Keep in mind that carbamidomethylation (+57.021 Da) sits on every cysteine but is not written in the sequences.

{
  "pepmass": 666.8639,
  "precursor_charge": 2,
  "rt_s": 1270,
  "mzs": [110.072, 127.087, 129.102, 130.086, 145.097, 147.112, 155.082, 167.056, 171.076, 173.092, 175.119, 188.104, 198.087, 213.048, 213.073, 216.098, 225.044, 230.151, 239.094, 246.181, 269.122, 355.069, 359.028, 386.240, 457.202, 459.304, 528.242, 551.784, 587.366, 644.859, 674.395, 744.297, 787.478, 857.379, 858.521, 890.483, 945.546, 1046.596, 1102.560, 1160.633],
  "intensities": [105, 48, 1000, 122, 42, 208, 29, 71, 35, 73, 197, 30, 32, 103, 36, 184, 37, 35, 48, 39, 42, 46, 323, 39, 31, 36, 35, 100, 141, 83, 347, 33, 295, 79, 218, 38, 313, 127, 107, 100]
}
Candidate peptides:
1. ATNTSALSGAGVKR: high
PTMs: none
Taxon: Dreissena polymorpha
Order not fixed by the main ion series: A1-T2, G9-A10, G11-K13
Marked peaks:
m/z 145.097: a(2)
m/z 155.082: b(2)-H2O
m/z 173.092: b(2)
m/z 175.119: y(1)
m/z 188.104: internal-TN-CO
m/z 198.087: internal-TN-H2O
m/z 216.098: internal-TN
m/z 269.122: b(3)-H2O
m/z 457.202: b(5)-H2O
m/z 459.304: y(4)
m/z 528.242: b(6)-H2O
m/z 587.366: y(6)
m/z 674.395: y(7)
m/z 787.478: y(8)
m/z 858.521: y(9)
m/z 945.546: y(10)
m/z 1046.596: y(11)
m/z 1160.633: y(12)

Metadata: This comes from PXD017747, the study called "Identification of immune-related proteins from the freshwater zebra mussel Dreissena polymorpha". Species sampled: Dreissena polymorpha. Digestion: trypsin. The spectra were recorded on Q Exactive HF.